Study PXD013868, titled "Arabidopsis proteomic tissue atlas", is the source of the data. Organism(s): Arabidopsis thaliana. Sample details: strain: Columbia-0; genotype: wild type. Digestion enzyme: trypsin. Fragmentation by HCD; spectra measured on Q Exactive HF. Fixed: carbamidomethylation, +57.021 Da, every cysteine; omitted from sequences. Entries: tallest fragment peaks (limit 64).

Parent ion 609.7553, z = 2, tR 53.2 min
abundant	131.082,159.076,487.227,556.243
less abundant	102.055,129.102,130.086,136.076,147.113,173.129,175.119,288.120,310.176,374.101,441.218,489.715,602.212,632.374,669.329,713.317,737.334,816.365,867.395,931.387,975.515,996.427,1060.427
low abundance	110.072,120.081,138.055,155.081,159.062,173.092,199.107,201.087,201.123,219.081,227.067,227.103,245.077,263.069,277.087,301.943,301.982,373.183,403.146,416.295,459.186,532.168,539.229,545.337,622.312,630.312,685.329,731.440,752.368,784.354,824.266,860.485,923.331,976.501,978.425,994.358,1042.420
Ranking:
- SAEDM[+15.9949]IDMYK, probability 99%
Molecular formula: C50H79N11O20S2; Calculated monoisotopic mass: 1217.4944 Da; Error: +1.3 ppm; Bond coverage: 8 of 9; Measured neutral mass: 1217.496 Da; Order not fixed by the main ion series: S1-A2
Fragment assignments:
y(1)	147.11
y(2)	310.18
y(3)	441.22
y(4)	556.24
y(5)	669.33
y(6)	816.37
y(7)	931.39
y(8)	1060.43
b(2)	159.08
b(3)	288.12
b(4)	403.15
y(1)-H2O	129.10
y(1)-NH3	130.09
y(6)-CH4SO	752.37
y(7)-CH4SO	867.40
y(8)-H2O	1042.42
b(5)-H2O	532.17
a(2)	131.08
internal AE-CO	173.09
internal AE	201.09
internal ED-H2O	227.07
internal ED	245.08
internal DM[+15.9949]	263.07
Imm-E	102.06
Imm-Y	136.08